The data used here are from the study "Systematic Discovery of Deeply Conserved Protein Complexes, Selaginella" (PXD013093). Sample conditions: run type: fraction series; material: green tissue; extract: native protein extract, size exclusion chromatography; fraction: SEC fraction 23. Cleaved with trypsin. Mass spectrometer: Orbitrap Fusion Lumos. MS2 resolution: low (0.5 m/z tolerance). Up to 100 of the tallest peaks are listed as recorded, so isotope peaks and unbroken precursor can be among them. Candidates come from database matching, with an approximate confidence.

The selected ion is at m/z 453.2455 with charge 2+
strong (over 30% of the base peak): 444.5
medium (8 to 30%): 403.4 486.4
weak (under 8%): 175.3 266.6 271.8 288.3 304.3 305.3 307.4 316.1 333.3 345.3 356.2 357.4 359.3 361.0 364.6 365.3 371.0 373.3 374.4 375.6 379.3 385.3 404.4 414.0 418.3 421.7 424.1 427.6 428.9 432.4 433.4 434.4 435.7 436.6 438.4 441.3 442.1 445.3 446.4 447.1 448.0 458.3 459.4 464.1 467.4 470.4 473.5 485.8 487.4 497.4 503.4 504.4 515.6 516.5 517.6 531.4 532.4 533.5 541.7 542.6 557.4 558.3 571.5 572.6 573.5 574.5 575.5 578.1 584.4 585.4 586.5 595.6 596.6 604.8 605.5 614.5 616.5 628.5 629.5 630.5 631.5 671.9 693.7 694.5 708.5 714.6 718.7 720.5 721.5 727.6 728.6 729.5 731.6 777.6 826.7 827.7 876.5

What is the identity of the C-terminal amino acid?
It is arginine (R).

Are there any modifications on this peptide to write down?
No modification to report.

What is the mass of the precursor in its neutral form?
The neutral mass is 904.476 Da, from (m/z − 1.00728) × 2.

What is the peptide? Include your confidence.
QGFGLVER, almost certain, 99%

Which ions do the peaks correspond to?
mz,ion
304.3,y2
361.0,y6++
373.3,b4-NH3
374.4,b4-NH3 iso1
403.4,y3
404.4,y3 iso1
444.5,precursor-H2O++
486.4,b5-NH3
487.4,b5-NH3 iso1
516.5,y4
517.6,y4 iso1
573.5,y5
574.5,y5 iso1
585.4,b6-NH3
586.5,b6-NH3 iso1

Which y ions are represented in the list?
y2, y3, y4, y5 and y6.

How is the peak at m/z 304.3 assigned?
m/z 304.3 corresponds to y2, i.e. the last 2 residues (ER), charge 1+.

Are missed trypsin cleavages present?
Count: 0.

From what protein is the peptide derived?
2-C-methyl-D-erythritol 4-phosphate cytidylyltransferase, chloroplastic (SELMODRAFT_117940, D8SJ99), residues 175 to 182 (shared; other genes: 1).